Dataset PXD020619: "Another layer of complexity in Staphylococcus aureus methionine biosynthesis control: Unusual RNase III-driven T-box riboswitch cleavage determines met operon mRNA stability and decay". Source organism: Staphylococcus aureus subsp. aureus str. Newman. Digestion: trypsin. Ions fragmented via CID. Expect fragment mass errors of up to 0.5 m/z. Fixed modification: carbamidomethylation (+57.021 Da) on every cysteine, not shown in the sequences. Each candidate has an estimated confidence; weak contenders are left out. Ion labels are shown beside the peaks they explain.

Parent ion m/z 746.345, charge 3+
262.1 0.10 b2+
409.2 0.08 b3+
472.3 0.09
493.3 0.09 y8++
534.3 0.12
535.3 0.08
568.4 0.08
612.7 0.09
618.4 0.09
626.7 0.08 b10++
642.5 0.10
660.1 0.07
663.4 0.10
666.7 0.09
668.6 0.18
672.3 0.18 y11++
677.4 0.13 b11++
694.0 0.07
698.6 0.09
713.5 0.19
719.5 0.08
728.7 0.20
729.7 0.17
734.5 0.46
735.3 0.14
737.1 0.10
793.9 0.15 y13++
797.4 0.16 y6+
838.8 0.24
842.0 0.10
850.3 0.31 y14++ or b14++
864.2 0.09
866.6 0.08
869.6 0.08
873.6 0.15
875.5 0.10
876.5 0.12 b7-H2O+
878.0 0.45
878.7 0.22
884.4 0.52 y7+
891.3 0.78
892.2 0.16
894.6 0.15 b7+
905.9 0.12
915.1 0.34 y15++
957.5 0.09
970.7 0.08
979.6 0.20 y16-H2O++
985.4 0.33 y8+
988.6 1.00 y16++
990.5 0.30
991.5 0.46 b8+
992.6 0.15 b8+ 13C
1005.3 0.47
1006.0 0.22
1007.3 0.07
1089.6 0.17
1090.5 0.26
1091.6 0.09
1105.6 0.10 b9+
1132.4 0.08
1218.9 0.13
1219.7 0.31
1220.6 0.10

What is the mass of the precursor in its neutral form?
Multiplying (m/z − 1.00728) by 3 gives a neutral mass of 2236.013 Da.

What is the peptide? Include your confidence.
FNFELKDPNFTSEENMFK (prob. 99%)

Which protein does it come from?
Probable quinol oxidase subunit 2 (qoxA, Q99V36), residues 279 to 296.

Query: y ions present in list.
y6, y7, y8, y11, y13, y15 and y16.

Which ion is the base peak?
You are looking at y16++ at m/z 988.6, which corresponds to the last 16 residues (FELKDPNFTSEENMFK), charge 2+.

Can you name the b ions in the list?
b2, b3, b7, b8, b9, b10 and b11.